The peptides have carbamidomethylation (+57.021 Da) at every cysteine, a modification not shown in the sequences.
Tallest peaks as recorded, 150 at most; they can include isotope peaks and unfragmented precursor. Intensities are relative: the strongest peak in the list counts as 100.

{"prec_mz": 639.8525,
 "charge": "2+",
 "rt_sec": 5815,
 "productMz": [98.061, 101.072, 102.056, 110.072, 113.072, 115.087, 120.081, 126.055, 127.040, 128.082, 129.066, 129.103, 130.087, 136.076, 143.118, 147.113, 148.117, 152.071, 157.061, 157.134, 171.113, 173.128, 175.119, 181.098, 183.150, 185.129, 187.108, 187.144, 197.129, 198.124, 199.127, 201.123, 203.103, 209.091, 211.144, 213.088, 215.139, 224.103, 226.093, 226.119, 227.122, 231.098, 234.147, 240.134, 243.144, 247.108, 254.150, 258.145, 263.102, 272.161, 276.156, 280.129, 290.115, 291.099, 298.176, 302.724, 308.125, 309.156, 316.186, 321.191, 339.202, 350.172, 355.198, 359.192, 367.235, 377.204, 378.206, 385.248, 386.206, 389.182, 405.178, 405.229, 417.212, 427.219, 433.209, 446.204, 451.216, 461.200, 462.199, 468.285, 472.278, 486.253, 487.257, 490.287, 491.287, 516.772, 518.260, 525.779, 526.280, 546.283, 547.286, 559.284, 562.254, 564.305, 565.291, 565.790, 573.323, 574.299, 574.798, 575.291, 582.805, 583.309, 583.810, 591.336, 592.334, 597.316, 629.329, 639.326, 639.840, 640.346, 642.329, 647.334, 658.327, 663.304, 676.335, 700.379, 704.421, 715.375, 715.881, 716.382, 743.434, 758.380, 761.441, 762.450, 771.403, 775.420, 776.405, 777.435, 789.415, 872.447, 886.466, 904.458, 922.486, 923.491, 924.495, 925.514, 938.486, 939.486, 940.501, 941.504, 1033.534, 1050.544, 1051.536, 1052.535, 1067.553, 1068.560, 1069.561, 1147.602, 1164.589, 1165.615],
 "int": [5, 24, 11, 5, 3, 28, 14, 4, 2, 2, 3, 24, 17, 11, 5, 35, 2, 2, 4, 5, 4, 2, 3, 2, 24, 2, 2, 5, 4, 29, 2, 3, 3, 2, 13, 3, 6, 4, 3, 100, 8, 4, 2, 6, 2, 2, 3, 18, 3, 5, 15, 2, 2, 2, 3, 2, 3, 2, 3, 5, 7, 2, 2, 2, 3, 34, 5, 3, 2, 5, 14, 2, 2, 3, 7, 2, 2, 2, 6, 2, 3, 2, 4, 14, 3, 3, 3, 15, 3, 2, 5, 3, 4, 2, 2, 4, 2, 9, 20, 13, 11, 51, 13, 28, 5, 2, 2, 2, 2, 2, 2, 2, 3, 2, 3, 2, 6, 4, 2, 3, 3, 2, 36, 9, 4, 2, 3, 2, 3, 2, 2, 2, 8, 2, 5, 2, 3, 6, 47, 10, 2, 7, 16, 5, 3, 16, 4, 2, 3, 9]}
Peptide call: no confident match

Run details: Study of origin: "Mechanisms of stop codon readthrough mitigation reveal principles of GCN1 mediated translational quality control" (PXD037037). Species listed for the study: Caenorhabditis elegans and Homo sapiens. Peptides were produced with trypsin as the protease. Measured on Q Exactive HF (HCD).